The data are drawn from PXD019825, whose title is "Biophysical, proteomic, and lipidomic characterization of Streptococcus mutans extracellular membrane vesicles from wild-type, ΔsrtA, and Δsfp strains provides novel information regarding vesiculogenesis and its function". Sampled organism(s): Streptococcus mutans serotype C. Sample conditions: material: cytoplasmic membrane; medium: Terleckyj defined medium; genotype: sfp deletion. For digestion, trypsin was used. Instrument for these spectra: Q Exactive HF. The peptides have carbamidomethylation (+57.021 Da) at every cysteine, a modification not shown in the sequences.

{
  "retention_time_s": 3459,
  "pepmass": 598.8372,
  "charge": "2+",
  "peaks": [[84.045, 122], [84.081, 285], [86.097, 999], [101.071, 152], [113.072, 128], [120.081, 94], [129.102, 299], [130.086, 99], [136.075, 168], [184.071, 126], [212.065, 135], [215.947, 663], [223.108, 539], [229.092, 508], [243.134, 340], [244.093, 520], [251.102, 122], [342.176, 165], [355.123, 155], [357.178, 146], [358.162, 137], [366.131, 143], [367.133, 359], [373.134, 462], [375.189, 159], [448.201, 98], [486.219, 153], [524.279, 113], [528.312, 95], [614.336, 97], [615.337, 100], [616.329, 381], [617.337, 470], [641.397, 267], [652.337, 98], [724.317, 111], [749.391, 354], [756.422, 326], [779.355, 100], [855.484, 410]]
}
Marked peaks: 528.312 -> y(5); 641.397 -> y(6) +L; 756.422 -> y(7) +D; 855.484 -> y(8) +V; 229.092 -> b(2) +NN; 342.176 -> b(3) +I; 129.102 -> y(1)-H2O; 130.086 -> y(1)-NH3; 212.065 -> b(2)-NH3; 84.081 -> immonium K-NH3; 86.097 -> immonium L/I
Likeliest peptide: NNIVDLGPNLK, confident, 99%
Modifications: none
Elemental formula: C52H89N15O17
Theoretical neutral mass: 1195.6561 Da
Precursor error: +3.1 ppm
Explained intensity: 35%
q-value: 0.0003
From protein: ABC transporter permease/substrate binding protein (IGS65_002940, A0AAX1K4T5)
Protein positions: 391-401
Taxon: Streptococcus mutans
Observed mass: 1195.660 Da